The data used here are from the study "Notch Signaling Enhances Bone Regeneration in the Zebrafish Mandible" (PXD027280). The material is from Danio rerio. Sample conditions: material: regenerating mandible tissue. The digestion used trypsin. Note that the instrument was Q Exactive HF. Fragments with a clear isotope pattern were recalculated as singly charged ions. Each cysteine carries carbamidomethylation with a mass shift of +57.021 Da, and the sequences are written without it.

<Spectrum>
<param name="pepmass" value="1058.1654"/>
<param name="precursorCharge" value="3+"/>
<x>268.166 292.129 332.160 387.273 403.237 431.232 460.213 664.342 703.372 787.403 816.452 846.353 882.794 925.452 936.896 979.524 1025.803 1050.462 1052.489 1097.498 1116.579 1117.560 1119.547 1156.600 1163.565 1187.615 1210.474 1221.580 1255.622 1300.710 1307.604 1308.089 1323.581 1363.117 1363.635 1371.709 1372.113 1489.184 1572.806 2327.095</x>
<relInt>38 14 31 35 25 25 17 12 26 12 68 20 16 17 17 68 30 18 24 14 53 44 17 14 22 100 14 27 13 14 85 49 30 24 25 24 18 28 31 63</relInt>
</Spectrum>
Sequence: VPAYQGDDGFCLFESN(deam)AIAHYLSNDVLR
Confidence in the match: leaning
Competing matches: nothing close
Peak identities: y3 at 387.273, y6 at 703.372, y7 at 816.452, y8 at 979.524, y9 at 1116.579, y10 at 1187.615, y11 at 1300.710, y14++ at 787.403, y16++ at 925.452, y20 at 2327.095, y21++ at 1221.580, y23++ at 1307.604, b3 at 268.166, b4 at 431.232, b8 at 846.353, b10 at 1050.462, b11 at 1210.474, b12 at 1323.581, b20++ at 1097.498, y24-NH3++ at 1363.117, a4 at 403.237, parent-NH3+++ at 1052.489, int YQ at 292.129, int PAY at 332.160